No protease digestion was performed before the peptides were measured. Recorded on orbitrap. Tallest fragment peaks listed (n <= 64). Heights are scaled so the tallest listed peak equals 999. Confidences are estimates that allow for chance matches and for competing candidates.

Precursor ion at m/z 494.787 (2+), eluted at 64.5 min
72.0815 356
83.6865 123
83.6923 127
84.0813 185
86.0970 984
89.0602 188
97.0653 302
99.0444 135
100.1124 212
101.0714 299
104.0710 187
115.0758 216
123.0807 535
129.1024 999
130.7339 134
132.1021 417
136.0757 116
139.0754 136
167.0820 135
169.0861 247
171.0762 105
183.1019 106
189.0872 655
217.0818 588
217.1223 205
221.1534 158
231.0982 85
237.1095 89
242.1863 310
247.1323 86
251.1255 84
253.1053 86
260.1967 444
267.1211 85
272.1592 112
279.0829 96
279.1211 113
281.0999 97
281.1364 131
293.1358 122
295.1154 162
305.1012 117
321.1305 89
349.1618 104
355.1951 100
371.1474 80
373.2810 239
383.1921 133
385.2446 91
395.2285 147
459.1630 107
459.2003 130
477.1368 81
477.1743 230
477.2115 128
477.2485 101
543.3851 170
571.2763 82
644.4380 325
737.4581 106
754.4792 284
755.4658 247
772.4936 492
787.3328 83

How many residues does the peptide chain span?
Residue count: 9.

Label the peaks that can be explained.
84.0813 is immonium K-NH3 | 86.0970 is immonium L/I | 101.0714 is immonium Q | 132.1021 is y1+ | 189.0872 is a2+ | 217.0818 is b2+ | 242.1863 is y2-H2O+ | 260.1967 is y2+ | 272.1592 is int(TGL) | 373.2810 is y3+ | 385.2446 is int(TGLL) | 543.3851 is y5+ | 644.4380 is y6+ | 754.4792 is y7-H2O+ | 755.4658 is y7-NH3+ | 772.4936 is y7+

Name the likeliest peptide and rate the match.
SEQTGLLKI - 99%